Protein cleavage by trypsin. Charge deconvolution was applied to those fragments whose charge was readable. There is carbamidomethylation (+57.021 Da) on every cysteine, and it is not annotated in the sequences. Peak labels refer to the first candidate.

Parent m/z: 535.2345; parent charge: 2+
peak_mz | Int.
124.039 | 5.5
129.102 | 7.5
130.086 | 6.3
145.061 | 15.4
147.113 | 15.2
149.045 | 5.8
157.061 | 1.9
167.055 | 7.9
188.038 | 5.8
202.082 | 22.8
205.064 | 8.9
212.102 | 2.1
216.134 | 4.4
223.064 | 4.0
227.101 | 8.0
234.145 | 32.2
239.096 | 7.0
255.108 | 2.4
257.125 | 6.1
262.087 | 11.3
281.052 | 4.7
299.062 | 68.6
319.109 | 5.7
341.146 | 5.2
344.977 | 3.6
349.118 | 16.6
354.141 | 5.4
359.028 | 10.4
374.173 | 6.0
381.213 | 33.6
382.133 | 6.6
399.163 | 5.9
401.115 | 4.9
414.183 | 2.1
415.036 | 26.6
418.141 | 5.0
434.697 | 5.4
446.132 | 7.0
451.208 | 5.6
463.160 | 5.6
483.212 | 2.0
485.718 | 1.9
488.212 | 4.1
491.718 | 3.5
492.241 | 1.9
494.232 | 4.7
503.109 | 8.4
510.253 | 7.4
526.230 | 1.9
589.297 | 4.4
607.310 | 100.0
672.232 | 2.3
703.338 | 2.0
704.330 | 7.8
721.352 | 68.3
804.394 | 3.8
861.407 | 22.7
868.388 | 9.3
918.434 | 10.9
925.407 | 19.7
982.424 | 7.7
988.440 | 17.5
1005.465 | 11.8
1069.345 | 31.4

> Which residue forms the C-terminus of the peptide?
Lysine, symbol K.

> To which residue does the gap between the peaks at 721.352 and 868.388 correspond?
Taking the difference yields 147.036, in agreement with methionine (M) with oxidation, residue mass 147.035.

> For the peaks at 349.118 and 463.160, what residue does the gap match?
For a gap of 114.042, the match is asparagine (N), with residue mass 114.043.

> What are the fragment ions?
y1-H2O 129.102, y1-NH3 130.086, b2 145.061, y1 147.113, b3 202.082, int. GM[Oxidation] 205.064, int. NP 212.102, y2-H2O 216.134, int. PE 227.101, y2 234.145, int. M[Oxidation]N 262.087, int. GM[Oxidation]N 319.109, int. NPE 341.146, b4 349.118, int. PEF 374.173, y3 381.213, b5-CH4SO 399.163, y7++ 434.697, b5-NH3 446.132, b5 463.160, y9-NH3++ 483.212, int. NPEF 488.212, y9++ 491.718, y4-H2O 492.241, y4 510.253, prec-H2O++ 526.230, y5-H2O 589.297, y5 607.310, b7-NH3 672.232, y6-H2O 703.338, y6-NH3 704.330, y6 721.352, y7-CH4SO 804.394, y8-CH4SO 861.407, y7 868.388, y9-CH4SO 918.434, y8 925.407, y9 982.424

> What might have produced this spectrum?
SGGM[Oxidation]NPEFSK - 99%